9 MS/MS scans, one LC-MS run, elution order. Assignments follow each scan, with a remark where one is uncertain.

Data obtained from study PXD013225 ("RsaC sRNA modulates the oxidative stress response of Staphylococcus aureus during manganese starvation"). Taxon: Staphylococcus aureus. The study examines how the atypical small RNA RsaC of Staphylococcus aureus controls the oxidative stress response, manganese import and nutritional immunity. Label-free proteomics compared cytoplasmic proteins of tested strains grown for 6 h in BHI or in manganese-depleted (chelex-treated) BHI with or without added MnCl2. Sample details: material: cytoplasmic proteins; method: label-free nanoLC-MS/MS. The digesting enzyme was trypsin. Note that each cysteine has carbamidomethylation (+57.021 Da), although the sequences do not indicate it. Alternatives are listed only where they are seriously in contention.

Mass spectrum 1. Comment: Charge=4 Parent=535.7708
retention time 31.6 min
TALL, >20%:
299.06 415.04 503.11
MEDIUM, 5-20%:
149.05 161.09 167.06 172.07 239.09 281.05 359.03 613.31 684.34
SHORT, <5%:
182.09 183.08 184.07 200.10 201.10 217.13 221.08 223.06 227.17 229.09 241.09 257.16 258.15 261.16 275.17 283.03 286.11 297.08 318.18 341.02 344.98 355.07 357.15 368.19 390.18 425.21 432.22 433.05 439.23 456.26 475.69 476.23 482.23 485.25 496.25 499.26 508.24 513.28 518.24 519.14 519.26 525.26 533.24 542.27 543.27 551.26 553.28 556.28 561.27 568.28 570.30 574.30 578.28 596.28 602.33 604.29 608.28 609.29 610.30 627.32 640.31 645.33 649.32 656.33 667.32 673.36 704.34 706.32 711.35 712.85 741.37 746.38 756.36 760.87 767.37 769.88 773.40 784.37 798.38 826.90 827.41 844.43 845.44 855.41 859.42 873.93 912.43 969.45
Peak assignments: -
Putative peptide: not identified
Precursor neutral mass: 2139.054 Da

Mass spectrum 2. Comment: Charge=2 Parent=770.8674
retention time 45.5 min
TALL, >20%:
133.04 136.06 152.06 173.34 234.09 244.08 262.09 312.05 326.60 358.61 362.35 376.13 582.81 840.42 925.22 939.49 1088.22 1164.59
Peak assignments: -
Putative peptide: no confident match
Precursor neutral mass: 1539.720 Da

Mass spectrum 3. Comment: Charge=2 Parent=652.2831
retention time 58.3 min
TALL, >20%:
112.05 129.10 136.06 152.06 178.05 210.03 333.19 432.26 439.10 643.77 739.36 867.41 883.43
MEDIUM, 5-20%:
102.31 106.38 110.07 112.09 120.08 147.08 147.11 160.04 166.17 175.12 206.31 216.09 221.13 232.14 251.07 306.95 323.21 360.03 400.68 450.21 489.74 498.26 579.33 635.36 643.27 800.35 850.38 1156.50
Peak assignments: -
Putative peptide: unassigned
Precursor neutral mass: 1302.552 Da

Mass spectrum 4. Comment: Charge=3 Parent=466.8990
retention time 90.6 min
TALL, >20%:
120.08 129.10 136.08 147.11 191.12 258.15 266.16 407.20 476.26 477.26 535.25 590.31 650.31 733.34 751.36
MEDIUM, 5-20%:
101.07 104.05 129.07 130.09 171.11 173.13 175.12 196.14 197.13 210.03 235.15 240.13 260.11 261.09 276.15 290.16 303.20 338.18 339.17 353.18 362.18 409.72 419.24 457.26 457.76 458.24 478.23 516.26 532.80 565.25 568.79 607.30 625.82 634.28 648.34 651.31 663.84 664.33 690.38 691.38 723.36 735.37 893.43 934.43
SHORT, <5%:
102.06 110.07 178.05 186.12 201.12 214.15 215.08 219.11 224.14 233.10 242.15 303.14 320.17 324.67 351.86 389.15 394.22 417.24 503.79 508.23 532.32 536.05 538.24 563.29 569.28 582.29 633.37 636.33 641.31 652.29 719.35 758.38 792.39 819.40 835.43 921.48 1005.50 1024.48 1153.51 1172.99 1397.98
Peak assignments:
mz,ion
147.11,y1+ +K
276.15,y2+ +E
407.20,y3+ +M
478.23,y4+ +A
535.25,y5+ +G
648.34,y6+ +L
324.67,y6++
735.37,y7+ +S
792.39,y8+ +G
568.79,y11++ +RGM
650.31,y12++ +Y
419.24,b3+ +VYR
476.26,b4+ +G
607.30,b5+ +M
664.33,b6+ +G
751.36,b7+ +S
129.10,y1-H2O+
130.09,y1-NH3+
258.15,y2-H2O+
641.31,y12-H2O++
458.24,b4-H2O+
733.34,b7-H2O+
235.15,a2+
636.33,a6+
723.36,a7+
101.07,internal GA-CO
129.07,internal GA
171.11,internal LG
173.13,internal SL-CO
201.12,internal SL
233.10,internal ME-CO
242.15,internal LGA
260.11,internal GAM
261.09,internal ME
320.17,internal YR
389.15,internal GAME
508.23,internal YRGM
102.06,immonium E
104.05,immonium M
136.08,immonium Y
Putative peptide: VYRGMGSLGAMEK
Confidence: very strong, 99%
PTMs: none
Chemical formula: C59H99N17O18S2
Monoisotopic mass: 1397.6795 Da
From protein: Inosine-5'-monophosphate dehydrogenase (guaB, P65169)
Precursor neutral mass: 1397.675 Da

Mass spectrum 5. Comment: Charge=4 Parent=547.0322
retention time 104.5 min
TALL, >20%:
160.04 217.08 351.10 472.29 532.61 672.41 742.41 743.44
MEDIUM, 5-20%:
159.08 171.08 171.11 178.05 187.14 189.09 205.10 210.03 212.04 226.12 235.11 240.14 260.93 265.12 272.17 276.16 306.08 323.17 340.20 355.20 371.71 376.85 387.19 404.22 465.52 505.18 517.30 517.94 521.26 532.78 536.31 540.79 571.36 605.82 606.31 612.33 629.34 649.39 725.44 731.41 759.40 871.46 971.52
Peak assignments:
mz,ion
276.16,y2+ +EK
404.22,y3+ +Q
517.30,y4+ +I
742.41,y6+ +PQ
371.71,y6++
871.46,y7+ +E
605.82,y10++ +PNK
217.08,b2+ +TD
387.19,y3-NH3+
189.09,a2+
340.20,internal PNK
355.20,internal KEP
612.33,internal PMRGGL
Putative peptide: TDFPMRGGLPNKEPQIQEK
Confidence: strong, 90%
PTMs: none
Chemical formula: C95H153N27O30S
Monoisotopic mass: 2184.0997 Da
Precursor neutral mass: 2184.100 Da

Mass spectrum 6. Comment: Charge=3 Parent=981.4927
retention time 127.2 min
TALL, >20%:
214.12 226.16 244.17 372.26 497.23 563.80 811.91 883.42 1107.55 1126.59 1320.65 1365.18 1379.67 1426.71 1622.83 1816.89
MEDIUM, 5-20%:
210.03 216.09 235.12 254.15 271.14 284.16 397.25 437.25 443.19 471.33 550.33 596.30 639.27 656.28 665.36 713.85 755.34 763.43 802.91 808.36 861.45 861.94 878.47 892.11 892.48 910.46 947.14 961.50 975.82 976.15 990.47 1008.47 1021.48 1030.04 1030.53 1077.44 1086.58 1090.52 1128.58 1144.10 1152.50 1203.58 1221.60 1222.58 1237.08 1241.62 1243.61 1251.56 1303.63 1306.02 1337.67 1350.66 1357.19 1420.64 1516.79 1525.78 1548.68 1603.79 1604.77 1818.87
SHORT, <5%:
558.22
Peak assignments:
mz,ion
244.17,y2+ +PK
372.26,y3+ +K
471.33,y4+ +V
763.43,y6+ +YE
892.48,y7+ +E
1126.59,y9+ +PH
563.80,y9++
1241.62,y10+ +D
1426.71,y12+ +GQ
713.85,y12++
1525.78,y13+ +V
1622.83,y14+ +P
811.91,y14++
861.45,y15++ +V
961.50,y17++ +SI
1030.04,y18++ +H
1086.58,y19++ +I
1144.10,y20++ +D
1365.18,y25++
910.46,y25+++
214.12,b2+ +NV
271.14,b3+ +G
443.19,b5+ +GD
1021.48,b10+
1221.60,b12+ +SI
1320.65,b13+ +V
1516.79,b15+ +PV
1816.89,b18+ +GQD
1090.52,b21++ +PHE
226.16,y2-H2O+
802.91,y14-H2O++
639.27,b7-NH3+
1203.58,b12-H2O+
1303.63,b13-NH3+
975.82,precursor-NH3+++
235.12,internal PH
254.15,internal PVG
397.25,internal SIVP
437.25,internal HSIV
497.23,internal PVGQD
755.34,internal PHEYEV
976.15,precursor-NH3+++ M+1
Putative peptide: NVGGDNVDIHSIVPVGQDPHEYEVKPK
Confidence: very strong, 99%
PTMs: none
Chemical formula: C129H200N36O43
Monoisotopic mass: 2941.4570 Da
Precursor neutral mass: 2941.456 Da

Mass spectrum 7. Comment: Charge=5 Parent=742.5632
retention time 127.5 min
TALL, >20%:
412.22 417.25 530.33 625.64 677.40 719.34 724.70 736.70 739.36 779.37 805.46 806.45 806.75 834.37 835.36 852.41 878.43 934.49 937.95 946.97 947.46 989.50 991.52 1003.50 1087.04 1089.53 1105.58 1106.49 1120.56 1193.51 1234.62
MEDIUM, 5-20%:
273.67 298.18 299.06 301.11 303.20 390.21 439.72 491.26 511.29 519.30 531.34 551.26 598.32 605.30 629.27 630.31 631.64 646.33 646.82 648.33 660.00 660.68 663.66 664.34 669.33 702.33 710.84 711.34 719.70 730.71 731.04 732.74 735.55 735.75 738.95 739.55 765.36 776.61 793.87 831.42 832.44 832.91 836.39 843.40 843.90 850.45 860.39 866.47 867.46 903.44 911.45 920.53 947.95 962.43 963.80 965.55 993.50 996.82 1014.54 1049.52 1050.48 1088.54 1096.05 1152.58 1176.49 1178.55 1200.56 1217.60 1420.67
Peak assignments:
mz,ion
390.21,y3+ +TNR
491.26,y4+ +T
605.30,y5+ +N
719.34,y6+ +N
834.37,y7+ +D
962.43,y8+ +Q
1106.49,y10+ +GS
1193.51,y11+ +S
852.41,y16++
860.39,b8+
646.33,b11++ +FKR
831.42,b15++
903.44,b17++ +SG
946.97,b18++ +S
631.64,b18+++
1003.50,b19++ +I
669.33,b19+++
730.71,b21+++ +PS
702.33,y6-NH3+
1176.49,y11-NH3+
843.40,y16-H2O++
843.90,y16-NH3++
1200.56,y24-H2O++
937.95,b18-H2O++
1087.04,b21-NH3++
738.95,precursor-H2O^5
298.18,internal SIP
412.22,internal PSIN
511.29,internal PSINV
598.32,internal PSINVS
731.04,b21+++ M+1
947.46,b18++ M+1
Putative peptide: ISSRDGEDFKRPSSVSGSIPSINVSGSQDNNTTNR
Confidence: strong, 90%
PTMs: none
Chemical formula: C150H246N50O60
Monoisotopic mass: 3707.7735 Da
Precursor neutral mass: 3707.780 Da

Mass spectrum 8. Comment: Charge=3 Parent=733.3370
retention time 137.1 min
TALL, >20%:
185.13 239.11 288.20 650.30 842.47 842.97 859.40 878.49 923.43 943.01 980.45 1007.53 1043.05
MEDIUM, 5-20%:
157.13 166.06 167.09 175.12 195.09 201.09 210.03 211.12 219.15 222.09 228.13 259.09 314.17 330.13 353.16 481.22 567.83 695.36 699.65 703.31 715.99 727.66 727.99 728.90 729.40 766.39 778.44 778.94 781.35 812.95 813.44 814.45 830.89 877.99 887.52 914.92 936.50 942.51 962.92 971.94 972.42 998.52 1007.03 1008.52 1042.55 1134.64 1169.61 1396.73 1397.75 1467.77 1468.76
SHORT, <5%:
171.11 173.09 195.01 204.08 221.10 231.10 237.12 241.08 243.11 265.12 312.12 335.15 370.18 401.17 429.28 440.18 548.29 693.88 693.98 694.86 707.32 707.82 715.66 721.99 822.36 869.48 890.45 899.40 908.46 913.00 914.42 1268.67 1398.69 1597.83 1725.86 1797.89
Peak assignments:
mz,ion
175.12,y1+ +R
335.15,y2+ +C
822.36,y6+
650.30,y10++
707.82,y11++ +D
781.35,y12++ +F
830.89,y13++ +V
859.40,y14++ +G
923.43,y15++ +Q
980.45,y16++ +N
699.65,y17+++ +H
239.11,b2+ +TH
353.16,b3+ +N
481.22,b4+ +Q
899.40,b8+
914.42,y15-H2O++
914.92,y15-NH3++
971.94,y16-NH3++
221.10,b2-H2O+
211.12,a2+
727.66,precursor-NH3+++
Putative peptide: THNQGVFDAYSREMLNCR
Confidence: very strong, 99%
PTMs: only the fixed ones
Chemical formula: C91H140N30O30S2
Monoisotopic mass: 2196.9793 Da
From protein: Formate acetyltransferase (pflB, Q99WZ7)
Precursor neutral mass: 2196.989 Da

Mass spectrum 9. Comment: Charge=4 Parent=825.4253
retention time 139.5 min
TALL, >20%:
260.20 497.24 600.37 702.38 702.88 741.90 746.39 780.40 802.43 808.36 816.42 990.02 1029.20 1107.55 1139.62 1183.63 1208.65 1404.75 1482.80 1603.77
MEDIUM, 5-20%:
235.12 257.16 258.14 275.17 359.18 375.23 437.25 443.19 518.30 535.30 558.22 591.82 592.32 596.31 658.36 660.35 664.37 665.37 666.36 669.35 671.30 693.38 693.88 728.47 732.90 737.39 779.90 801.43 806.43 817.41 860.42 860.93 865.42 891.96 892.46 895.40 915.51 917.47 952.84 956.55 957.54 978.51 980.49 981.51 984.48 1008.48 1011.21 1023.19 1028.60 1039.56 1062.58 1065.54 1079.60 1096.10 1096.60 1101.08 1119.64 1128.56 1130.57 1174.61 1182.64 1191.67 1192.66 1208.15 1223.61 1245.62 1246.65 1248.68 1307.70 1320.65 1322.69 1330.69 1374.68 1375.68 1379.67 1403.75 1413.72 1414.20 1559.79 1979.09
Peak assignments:
mz,ion
260.20,y2+ +IK
375.23,y3+ +D
600.37,y5+ +PK
728.47,y6+ +K
1119.64,y9+ +YEV
1248.68,y10+ +E
693.38,y11++ +H
1482.80,y12+ +P
741.90,y12++
891.96,y15++ +GQD
990.02,y17++ +PV
660.35,y17+++
1039.56,y18++ +V
1096.10,y19++ +I
1139.62,y20++ +S
1208.15,y21++ +H
952.84,y25+++
1029.20,y28+++ +GGD
443.19,b5+
1320.65,b13+
732.90,y12-H2O++
981.51,y17-NH3++
437.25,internal HSIV
497.24,internal PVGQD
693.88,y11++ M+1
892.46,y15++ M+1
1096.60,y19++ M+1
1208.65,y21++ M+1
Putative peptide: NVGGDNVDIHSIVPVGQDPHEYEVKPKDIK
Confidence: very strong, 99%
PTMs: none
Chemical formula: C145H228N40O48
Monoisotopic mass: 3297.6630 Da
Precursor neutral mass: 3297.672 Da